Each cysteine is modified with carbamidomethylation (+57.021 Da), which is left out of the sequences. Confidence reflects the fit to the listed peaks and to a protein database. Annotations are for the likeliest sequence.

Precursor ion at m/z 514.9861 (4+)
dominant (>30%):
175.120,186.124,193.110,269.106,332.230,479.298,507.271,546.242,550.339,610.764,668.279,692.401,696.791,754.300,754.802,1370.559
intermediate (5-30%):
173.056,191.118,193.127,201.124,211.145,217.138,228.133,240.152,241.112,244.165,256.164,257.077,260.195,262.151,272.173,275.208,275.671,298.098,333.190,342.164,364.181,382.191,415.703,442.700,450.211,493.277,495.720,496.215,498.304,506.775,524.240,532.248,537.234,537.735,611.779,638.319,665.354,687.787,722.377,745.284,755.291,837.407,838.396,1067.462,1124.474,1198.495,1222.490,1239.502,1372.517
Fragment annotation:
y2 +KK: 275.208
y3 +G: 332.230
y4 +F: 479.298
y4²⁺: 240.152
y5 +A: 550.339
y5²⁺: 275.671
y6 +D: 665.354
y6²⁺: 333.190
y7 +G: 722.377
y8 +D: 837.407
b2 +HM: 269.106
b3 +I: 382.191
b6²⁺ +YRE: 415.703
b7²⁺ +C: 495.720
b8²⁺ +T: 546.242
b9²⁺ +E: 610.764
b10²⁺ +D: 668.279
b11²⁺ +G: 696.791
b12²⁺ +D: 754.300
b3-H2O: 364.181
b8-H2O²⁺: 537.234
b8-NH3²⁺: 537.735
b11-H2O²⁺: 687.787
b12-H2O²⁺: 745.284
a2: 241.112
int DG: 173.056
int GK: 186.124
b12²⁺ 13C: 754.802
Best hit: HMIYRECTEDGDAFGKK
Est. probability: 99%
Modifications: only the fixed ones
Explained intensity: 56%

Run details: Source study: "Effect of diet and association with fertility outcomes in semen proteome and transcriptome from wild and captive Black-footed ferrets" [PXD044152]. The sample originates from Mustela nigripes. The protease used was trypsin.